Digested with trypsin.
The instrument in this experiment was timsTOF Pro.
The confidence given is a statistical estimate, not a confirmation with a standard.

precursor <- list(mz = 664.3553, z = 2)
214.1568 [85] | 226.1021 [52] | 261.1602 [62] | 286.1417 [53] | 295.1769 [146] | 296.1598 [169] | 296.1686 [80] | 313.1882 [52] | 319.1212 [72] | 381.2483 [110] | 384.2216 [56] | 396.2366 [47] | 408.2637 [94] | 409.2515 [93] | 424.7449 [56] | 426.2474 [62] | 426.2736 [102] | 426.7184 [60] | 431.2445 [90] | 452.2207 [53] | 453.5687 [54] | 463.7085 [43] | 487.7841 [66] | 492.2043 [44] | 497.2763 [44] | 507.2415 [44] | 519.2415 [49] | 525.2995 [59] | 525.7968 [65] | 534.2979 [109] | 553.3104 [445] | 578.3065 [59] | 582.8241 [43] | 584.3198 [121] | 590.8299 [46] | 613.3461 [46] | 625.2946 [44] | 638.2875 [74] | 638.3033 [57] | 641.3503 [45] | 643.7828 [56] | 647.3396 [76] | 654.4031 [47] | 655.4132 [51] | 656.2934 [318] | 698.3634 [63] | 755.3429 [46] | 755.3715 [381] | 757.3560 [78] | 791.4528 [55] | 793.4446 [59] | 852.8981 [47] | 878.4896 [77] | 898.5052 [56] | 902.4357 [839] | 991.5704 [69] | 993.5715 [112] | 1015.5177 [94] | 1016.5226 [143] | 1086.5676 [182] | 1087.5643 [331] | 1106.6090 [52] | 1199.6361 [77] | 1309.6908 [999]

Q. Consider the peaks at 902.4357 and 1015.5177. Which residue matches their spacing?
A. Observed difference: 113.0820. Matching residue: leucine or isoleucine (L/I). Residue mass: 113.0841.

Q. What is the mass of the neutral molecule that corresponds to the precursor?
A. 1326.696 Da, which is the difference m/z − 1.00728 multiplied by 2.

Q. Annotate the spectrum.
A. 319.12 [y4], 519.24 [y6], 656.29 [y7], 755.37 [y8], 902.44 [y9], 1015.52 [y10], 1086.57 [y11], 1199.64 [y12], 313.19 [b3], 426.27 [b4], 590.83 [b12++], 638.29 [y7-H2O], 295.18 [b3-H2O], 296.16 [b3-NH3], 408.26 [b4-H2O], 409.25 [b4-NH3], 654.40 [b6-H2O], 791.45 [b7-H2O], 396.24 [b7-H2O++], 878.49 [b8-H2O], 991.57 [b9-H2O], 525.30 [b10-NH3++], 1106.61 [b11-NH3], 553.31 [b11-H2O++], 214.16 [a2], 261.16 [internal IF], 525.80 [b10-NH3++ M+1]

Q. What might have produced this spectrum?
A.
#1 QLAIFVHSLGGGE - 0.99

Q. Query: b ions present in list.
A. b3, b4 and b12.

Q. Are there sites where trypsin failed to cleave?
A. No missed sites.